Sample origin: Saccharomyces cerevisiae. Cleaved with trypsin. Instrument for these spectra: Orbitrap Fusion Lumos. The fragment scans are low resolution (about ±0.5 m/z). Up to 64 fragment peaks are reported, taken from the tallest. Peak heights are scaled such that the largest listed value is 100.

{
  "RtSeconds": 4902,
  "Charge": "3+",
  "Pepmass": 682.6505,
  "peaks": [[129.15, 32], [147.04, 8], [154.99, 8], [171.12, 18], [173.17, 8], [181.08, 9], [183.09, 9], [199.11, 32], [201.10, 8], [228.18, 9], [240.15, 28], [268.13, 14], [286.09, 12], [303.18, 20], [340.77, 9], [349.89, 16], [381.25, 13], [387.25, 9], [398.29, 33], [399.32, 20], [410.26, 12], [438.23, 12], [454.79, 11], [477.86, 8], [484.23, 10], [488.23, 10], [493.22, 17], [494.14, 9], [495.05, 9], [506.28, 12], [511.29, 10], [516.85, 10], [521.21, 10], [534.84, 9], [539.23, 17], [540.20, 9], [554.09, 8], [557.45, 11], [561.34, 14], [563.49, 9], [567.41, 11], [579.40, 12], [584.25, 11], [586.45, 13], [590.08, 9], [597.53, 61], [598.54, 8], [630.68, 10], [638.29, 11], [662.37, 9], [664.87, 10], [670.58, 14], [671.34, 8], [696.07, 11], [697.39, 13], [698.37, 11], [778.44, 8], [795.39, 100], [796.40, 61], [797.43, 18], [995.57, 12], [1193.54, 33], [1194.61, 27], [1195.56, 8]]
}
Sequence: ES(+79.97)ISGTPTPTSIPHEEQR 0.55 or ESIS(+79.97)GTPTPTSIPHEEQR 0.25 or ESISGT(+79.97)PTPTSIPHEEQR 0.15
Protein: Pyridoxamine 5'-phosphate oxidase homolog (YPR172W, Q06608) | Residues: 96-113 | Species: Saccharomyces cerevisiae
Interpreted peaks, taking the likeliest candidate: 303.18 = y(2) | 561.34 = y(4) | 349.89 = y(5)++ | 795.39 = y(6) | 398.29 = y(6)++ | 454.79 = y(7)++ | 995.57 = y(8) | 1193.54 = y(10) | 597.53 = y(10)++ | 584.25 = y(16)+++ | 410.26 = b(3) | 554.09 = b(5) | 286.09 = y(2)-NH3 | 778.44 = y(6)-NH3 | 199.11 = b(2)-H3PO4 | 796.40 = y(6) isotope | 1194.61 = y(10) isotope